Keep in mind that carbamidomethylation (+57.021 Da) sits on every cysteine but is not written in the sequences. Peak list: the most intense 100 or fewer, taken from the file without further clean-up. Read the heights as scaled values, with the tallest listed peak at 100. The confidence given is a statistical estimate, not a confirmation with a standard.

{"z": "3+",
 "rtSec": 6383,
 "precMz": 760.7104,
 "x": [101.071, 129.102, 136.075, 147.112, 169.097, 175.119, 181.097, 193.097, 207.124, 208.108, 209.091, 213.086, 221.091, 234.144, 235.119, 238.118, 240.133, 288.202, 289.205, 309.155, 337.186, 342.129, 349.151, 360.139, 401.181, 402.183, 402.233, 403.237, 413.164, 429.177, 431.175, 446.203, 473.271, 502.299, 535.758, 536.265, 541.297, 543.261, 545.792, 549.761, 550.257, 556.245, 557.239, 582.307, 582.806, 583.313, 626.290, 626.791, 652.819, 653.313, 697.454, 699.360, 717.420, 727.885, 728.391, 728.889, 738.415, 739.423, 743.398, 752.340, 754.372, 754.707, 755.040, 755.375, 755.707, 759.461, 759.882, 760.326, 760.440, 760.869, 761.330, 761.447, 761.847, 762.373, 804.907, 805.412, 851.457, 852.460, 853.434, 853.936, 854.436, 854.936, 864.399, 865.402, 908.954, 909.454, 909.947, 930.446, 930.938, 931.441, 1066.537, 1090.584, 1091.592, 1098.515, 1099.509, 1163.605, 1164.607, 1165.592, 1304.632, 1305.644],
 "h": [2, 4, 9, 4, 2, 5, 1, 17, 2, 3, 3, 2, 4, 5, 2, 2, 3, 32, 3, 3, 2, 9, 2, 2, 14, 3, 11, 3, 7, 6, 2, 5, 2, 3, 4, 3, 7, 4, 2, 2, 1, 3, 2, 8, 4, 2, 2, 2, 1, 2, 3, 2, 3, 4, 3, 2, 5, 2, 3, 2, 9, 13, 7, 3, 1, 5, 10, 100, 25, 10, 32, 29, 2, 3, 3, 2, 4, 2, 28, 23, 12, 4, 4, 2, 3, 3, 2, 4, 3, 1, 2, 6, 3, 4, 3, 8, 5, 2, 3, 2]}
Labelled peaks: y1 at 147.11, y2 at 234.14, y4 at 402.23, y5 at 473.27, y8 at 738.42, y12 at 1066.54, y13 at 1163.61, y13++ at 582.31, y15++ at 699.36, y17++ at 804.91, y18++ at 853.43, b4 at 446.20, y1-H2O at 129.10, y19-NH3++ at 908.95, b2-H2O at 208.11, b2-NH3 at 209.09, b4-NH3 at 429.18, b5-H2O at 556.25, b5-NH3 at 557.24, b8-H2O at 864.40, b10-H2O at 1098.52, b10-H2O++ at 549.76, b19-H2O++ at 930.45, a1 at 101.07, parent-H2O+++ at 754.37, int(PA) at 169.10, int(GY-CO) at 193.10, int(PH-CO) at 207.12, int(GY) at 221.09, int(PH) at 235.12, int(PAA) at 240.13, int(PPN) at 309.16, int(PPAA) at 337.19, int(GYQ) at 349.15, imm(Y) at 136.08, y4 isotope at 403.24, b10-H2O++ isotope at 550.26, y13++ isotope at 582.81, y13++ 2nd isotope at 583.31, y8 isotope at 739.42, parent-H2O+++ isotope at 754.71, parent-H2O+++ 2nd isotope at 755.04, parent-H2O+++ 3rd isotope at 755.38, y17++ isotope at 805.41, y18++ isotope at 853.94, y18++ 2nd isotope at 854.44, y18++ 3rd isotope at 854.94, b8-H2O isotope at 865.40, y19-NH3++ isotope at 909.45, y19-NH3++ 2nd isotope at 909.95, b10-H2O isotope at 1099.51, y13 isotope at 1164.61
Best candidate: QPGYQPPNPHPGPSSPPAAPASK with an M+1 precursor
Estimated confidence: fairly confident
Mods: none; Molecular formula: C102H151N29O31; Theoretical neutral mass: 2278.1131 Da; Order not shown by the fragments: Q1-Y4, P7-N8, P9-H10, G12-S15, P16-A18, P20-A21

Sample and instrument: The sample derives from Homo sapiens. Conditions of this sample: material: cell line; strain: TYKNUCP. Protein cleavage by trypsin. The peptide ions were fragmented by HCD.